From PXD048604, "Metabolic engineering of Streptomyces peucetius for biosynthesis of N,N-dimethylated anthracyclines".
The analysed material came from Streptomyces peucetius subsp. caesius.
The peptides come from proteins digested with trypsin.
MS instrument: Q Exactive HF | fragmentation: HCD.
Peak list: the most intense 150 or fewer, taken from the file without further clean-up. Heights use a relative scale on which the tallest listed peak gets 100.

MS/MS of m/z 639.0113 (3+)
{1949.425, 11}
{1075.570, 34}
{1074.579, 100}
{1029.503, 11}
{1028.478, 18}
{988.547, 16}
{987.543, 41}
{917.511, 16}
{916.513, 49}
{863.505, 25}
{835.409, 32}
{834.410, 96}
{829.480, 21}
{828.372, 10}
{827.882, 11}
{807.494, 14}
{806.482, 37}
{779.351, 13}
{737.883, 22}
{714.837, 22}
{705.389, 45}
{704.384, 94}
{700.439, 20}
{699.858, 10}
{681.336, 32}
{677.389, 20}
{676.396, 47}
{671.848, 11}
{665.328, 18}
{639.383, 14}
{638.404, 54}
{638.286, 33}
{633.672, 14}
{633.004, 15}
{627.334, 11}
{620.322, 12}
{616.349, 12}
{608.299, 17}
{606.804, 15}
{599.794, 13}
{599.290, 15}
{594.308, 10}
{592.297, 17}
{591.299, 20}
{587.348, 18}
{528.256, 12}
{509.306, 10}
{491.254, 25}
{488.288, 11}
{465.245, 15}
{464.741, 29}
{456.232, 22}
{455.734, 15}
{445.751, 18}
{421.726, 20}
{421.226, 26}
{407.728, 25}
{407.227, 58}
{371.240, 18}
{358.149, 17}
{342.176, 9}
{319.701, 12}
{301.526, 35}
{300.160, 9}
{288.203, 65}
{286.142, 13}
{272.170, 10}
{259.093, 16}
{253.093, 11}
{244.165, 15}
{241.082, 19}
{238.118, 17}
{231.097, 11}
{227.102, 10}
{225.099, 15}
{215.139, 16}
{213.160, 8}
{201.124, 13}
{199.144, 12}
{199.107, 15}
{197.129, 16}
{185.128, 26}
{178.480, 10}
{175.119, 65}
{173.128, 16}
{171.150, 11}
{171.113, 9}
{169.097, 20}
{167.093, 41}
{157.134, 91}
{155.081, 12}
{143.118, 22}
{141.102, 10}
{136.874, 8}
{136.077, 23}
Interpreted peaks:
175.119: y1 +R
288.203: y2 +L
488.288: y4 +AE
587.348: y5 +V
700.439: y6 +L
829.480: y7 +E
916.513: y8 +S
987.543: y9 +A
1074.579: y10 +S
591.299: b5
704.384: b6 +L
421.226: b7^2+ +H
464.741: b8^2+ +S
608.299: b11^2+ +ASE
455.734: b8-H2O^2+
456.232: b8-NH3^2+
491.254: b9-H2O^2+
599.290: b11-H2O^2+
633.004: prec-H2O^3+
421.726: b7^2+ iso1
465.245: b8^2+ iso1
599.794: b11-H2O^2+ iso1
705.389: b6 iso1
917.511: y8 iso1
988.547: y9 iso1
Best hit: HREPALHSASELVAELR
Match confidence: 0.99
Formula: C82H135N27O26; Monoisotopic mass: 1914.0072 Da; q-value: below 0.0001; Neutral mass: 1914.012 Da; Residues whose order the peaks leave open: H1-A5, A14-E15